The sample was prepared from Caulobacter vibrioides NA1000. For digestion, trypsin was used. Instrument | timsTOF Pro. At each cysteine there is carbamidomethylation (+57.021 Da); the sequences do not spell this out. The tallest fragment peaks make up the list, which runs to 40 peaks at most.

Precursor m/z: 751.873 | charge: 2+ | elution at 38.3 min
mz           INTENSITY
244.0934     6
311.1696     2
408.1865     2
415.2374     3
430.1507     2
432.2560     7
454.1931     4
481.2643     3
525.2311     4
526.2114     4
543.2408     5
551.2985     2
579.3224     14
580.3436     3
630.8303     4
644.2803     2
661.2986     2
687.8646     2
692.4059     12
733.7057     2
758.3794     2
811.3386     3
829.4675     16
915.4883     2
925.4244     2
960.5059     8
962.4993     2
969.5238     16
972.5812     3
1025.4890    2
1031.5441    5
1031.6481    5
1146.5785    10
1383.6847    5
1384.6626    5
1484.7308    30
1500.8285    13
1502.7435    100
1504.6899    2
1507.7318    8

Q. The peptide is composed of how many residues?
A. Peptide length = 13 residues.

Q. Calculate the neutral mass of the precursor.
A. M = (m/z − 1.00728) × 2 = 1501.731 Da.

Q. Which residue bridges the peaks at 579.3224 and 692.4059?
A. It works out to 113.0835, which fits leucine or isoleucine (L/I) (residue mass 113.0841).

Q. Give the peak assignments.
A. 432.2560 y(4), 579.3224 y(5), 692.4059 y(6), 829.4675 y(7), 415.2374 y(7)^2, 960.5059 y(8), 1031.5441 y(9), 1146.5785 y(10), 244.0934 b(2), 543.2408 b(5), 811.3386 b(7), 454.1931 b(4)-H2O, 525.2311 b(5)-H2O, 526.2114 b(5)-NH3, 1502.7435 precursor

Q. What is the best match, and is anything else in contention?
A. ENIDAMHLFGVTR (confidence 0.99)